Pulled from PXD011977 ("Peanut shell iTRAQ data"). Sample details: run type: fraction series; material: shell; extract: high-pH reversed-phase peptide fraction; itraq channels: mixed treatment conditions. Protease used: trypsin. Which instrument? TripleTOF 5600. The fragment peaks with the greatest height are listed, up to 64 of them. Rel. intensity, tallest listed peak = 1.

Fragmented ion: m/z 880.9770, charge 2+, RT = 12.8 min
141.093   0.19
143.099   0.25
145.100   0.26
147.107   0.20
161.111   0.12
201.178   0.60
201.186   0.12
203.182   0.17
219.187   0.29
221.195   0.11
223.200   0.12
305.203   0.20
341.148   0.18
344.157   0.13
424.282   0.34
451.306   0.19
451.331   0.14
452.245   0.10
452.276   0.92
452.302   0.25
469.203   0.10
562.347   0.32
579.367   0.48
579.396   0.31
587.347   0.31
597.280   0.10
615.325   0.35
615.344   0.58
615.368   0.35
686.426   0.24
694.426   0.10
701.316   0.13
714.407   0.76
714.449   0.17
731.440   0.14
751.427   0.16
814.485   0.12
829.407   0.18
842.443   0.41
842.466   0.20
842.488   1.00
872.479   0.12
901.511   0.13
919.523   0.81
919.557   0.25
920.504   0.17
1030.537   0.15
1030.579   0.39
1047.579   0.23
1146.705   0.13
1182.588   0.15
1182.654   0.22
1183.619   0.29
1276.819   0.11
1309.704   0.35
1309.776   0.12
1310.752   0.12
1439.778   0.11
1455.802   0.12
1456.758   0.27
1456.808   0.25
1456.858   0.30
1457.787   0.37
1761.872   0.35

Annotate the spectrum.
579.37 is y2 +QK(+304.21); 751.43 is y4 +GD; 919.52 is y6 +PA; 1047.58 is y7 +Q; 1309.70 is y9 +YV; 452.28 is b1 +(+304.21)-F; 615.34 is b2 +Y; 714.41 is b3 +V; 842.47 is b4 +Q; 1182.59 is b8; 562.35 is y2-NH3; 901.51 is y6-H2O; 1030.54 is y7-NH3; 424.28 is a1; 587.35 is a2; 686.43 is a3; 872.48 is p-NH3^2+; 469.20 is internal PAGDQ

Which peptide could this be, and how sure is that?
(+304.21)-FYVQPAGDQK(+304.21) (99%)